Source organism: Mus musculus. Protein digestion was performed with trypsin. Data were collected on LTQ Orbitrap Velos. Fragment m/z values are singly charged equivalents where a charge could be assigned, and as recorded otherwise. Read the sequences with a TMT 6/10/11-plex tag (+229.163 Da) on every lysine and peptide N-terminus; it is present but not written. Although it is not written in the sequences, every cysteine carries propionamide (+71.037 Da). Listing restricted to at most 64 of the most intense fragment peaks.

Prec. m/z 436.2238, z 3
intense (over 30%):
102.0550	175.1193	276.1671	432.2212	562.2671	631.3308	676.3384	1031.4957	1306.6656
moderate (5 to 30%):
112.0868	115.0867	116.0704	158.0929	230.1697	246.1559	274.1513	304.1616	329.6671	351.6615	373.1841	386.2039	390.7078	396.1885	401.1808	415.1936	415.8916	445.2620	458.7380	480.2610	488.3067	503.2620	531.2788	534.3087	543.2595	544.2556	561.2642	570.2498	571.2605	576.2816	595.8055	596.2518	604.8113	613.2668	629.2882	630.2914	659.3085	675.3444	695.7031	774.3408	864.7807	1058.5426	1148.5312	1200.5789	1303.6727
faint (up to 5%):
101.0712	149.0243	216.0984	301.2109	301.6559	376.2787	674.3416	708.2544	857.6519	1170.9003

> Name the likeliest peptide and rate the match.
ASGADERDTR [85%]; or something else [15%]

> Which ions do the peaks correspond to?
175.1193 = y1 +R | 276.1671 = y2 +T | 274.1513 = y4²⁺ +RD | 676.3384 = y5 +E | 396.1885 = y6²⁺ +D | 301.2109 = b1 +A | 445.2620 = b3 +SG | 631.3308 = b5 +AD | 458.7380 = b7²⁺ +ER | 1031.4957 = b8 +D | 158.0929 = y1-NH3 | 373.1841 = y3-H2O | 659.3085 = y5-NH3 | 329.6671 = y5-H2O²⁺ | 774.3408 = y6-NH3 | 1306.6656 = p | 216.0984 = internal SGA | 401.1808 = internal DER | 102.0550 = imm E | 112.0868 = imm R-NH3 | 230.1697 = cleaved tag

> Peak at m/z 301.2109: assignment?
It is b1 at m/z 301.2109: the first residue (A), charge 1+.

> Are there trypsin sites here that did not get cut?
1 altogether: after R7.

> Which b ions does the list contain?
b1, b3, b5, b7 and b8.

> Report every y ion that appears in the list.
y1, y2, y4, y5 and y6.